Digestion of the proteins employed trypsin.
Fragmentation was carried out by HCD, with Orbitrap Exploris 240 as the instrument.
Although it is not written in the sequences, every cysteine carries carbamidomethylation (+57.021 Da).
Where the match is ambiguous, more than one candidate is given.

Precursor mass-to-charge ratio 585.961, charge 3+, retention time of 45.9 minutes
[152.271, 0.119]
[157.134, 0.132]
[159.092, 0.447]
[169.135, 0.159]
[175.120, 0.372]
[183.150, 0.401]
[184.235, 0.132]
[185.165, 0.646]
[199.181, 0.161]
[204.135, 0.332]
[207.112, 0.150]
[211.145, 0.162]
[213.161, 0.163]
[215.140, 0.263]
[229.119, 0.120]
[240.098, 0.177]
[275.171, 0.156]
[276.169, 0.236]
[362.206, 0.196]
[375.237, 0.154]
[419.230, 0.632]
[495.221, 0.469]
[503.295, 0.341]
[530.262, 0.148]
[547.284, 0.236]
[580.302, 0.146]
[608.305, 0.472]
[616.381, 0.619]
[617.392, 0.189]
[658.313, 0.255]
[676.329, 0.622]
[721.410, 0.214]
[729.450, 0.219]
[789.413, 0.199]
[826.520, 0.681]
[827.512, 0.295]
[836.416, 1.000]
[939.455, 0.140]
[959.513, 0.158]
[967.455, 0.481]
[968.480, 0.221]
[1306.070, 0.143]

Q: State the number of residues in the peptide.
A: Residues: 16.

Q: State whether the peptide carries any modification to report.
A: No modifications to list.

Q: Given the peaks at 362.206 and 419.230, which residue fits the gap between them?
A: gap=57.024; residue=glycine (G); residue mass=57.021

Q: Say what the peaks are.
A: 204.135 y2 | 229.119 internal LD | 275.171 y3 | 362.206 y4 | 419.230 y5 | 495.221 b4 | 530.262 y6-17 | 547.284 y6 | 608.305 b5 | 658.313 y7-18 | 676.329 y7 | 789.413 y8 | 836.416 b7 | 967.455 b8

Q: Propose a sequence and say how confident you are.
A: DELHILDMIEQGSAGK
Confidence: 0.99

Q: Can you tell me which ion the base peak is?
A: For m/z 836.416, the assignment is b7: the first 7 residues (DELHILD), charge 1+.

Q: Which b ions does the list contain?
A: b4, b5, b7 and b8.

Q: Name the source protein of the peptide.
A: E3 ubiquitin-protein ligase DZIP3 (DZIP3, Q86Y13), residues 723 to 738.

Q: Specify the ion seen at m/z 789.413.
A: The peak at m/z 789.413 belongs to y8, i.e. the last 8 residues (IEQGSAGK), charge 1+.